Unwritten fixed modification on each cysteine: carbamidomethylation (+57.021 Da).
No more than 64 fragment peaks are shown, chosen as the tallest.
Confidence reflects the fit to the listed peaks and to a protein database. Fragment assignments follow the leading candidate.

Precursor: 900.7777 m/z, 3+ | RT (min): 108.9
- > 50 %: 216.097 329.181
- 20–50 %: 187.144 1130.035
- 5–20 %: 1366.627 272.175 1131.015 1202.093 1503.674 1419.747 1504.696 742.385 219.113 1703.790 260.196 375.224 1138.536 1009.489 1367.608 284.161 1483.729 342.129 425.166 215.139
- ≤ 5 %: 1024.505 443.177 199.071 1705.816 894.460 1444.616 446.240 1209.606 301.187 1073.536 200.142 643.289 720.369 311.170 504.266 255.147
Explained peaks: 260.196 (y2 +IK); 375.224 (y3 +D); 504.266 (y4 +E); 894.460 (y7 +LNY); 1009.489 (y8 +D); 1138.536 (y9 +E); 1366.627 (y11 +DI); 1503.674 (y12 +H); 1703.790 (y14 +SL); 1130.035 (y19++); 216.097 (b2 +TN); 329.181 (b3 +L); 199.071 (b2-NH3); 311.170 (b3-H2O); 301.187 (a3); 187.144 (int TI-CO); 215.139 (int TI); 342.129 (int PED); 443.177 (int PEDT); 643.289 (int PEDTIS)
Peptide: TNLLPEDTISLHDIEDLNYEDIK, 99%
Modifications: none
Theoretical neutral mass: 2699.3178 Da
Error: -2.4 ppm
Explained intensity: 67%
Cleavages seen: 12 of 22
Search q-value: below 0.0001
Species: Streptococcus mutans
Stretches of unproven order: T1-N2, P5-I9, S10-L11, D13-I14, L17-Y19, I22-K23

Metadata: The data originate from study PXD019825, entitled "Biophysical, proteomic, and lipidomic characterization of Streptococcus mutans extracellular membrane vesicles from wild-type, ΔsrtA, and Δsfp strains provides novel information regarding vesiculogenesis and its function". Taxonomy: Streptococcus mutans serotype C. enzyme=trypsin. Instrument of acquisition: Q Exactive HF.